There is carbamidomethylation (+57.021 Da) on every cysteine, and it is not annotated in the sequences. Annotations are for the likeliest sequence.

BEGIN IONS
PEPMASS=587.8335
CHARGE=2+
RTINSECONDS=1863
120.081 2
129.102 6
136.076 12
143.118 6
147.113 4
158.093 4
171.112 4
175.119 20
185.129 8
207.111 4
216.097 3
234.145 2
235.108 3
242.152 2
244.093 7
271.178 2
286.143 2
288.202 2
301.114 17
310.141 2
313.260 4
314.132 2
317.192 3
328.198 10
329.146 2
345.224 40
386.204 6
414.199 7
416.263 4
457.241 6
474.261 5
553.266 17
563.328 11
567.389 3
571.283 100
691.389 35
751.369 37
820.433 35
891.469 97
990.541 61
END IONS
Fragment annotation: 120.081 [imm(F)], 143.118 [AV-CO internal], 158.093 [y1-NH3], 171.112 [AV internal], 175.119 [y1], 185.129 [b2], 242.152 [AVA internal], 317.192 [y3], 329.146 [AEQ internal], 416.263 [y4], 563.328 [y5], 691.389 [y6], 820.433 [y7], 891.469 [y8], 990.541 [y9]
Sequence: IAVAEQFVAAR
Assignment confidence: firm, 99%
Mods: none
Formula: C53H87N15O15
Explained intensity: 49%
Backbone bonds with an ion: 8 of 10
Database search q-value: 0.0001
Measured neutral mass: 1173.652 Da

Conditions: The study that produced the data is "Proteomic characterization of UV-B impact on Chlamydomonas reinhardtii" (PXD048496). Sample from Chlamydomonas reinhardtii. Sample conditions: material: cells, membrane-enriched pellet; treatment: control (UV-B blocked); time: 16 h; medium: High Salt Medium. For digestion, trypsin was used. Measured on Q Exactive HF.